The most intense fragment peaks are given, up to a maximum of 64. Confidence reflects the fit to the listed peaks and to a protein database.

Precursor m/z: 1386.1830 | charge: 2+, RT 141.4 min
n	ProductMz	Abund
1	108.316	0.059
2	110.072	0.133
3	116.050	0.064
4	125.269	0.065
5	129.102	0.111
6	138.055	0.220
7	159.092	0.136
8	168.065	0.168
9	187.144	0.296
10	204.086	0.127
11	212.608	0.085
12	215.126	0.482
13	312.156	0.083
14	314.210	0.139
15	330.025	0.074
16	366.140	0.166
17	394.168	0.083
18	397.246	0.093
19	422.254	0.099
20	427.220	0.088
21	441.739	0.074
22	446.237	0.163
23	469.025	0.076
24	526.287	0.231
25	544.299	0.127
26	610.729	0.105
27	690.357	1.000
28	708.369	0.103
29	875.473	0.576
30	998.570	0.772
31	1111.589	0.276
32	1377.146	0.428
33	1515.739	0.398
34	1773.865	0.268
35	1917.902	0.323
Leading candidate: TLVTEYFSWEGEFAHVGKPFNQGK
Confidence: fairly confident, 90%
Chemical formula: C130H183N31O37; Theoretical neutral mass: 2770.3391 Da; Precursor mass error: +4.4 ppm; Intensity explained: 48%; Cleavages seen: 7 of 23; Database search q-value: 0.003; Neutral mass: 2770.351 Da; Residues the ladder does not order: T1-V3, T4-E5, Y6-F7, S8-A14, H15-V16, G17-K18, P19-F20, N21-K24
Fragment ions: 110.072 is imm H; 129.102 is y1-H2O; 159.092 is imm W; 187.144 is a2; 314.210 is b3; 397.246 is b4-H2O; 422.254 is int. HVGK; 446.237 is y4; 526.287 is b5-H2O; 544.299 is b5; 690.357 is y6; 875.473 is y8; 1111.589 is y10; 1917.902 is y17

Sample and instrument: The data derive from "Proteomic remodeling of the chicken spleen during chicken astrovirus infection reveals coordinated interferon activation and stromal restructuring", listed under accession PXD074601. Species of origin: Gallus gallus. The sample: strain: specific-pathogen-free White Leghorn; material: spleen; time: 4 days post-infection. The enzyme used for digestion was trypsin. The peptides were measured on Q Exactive.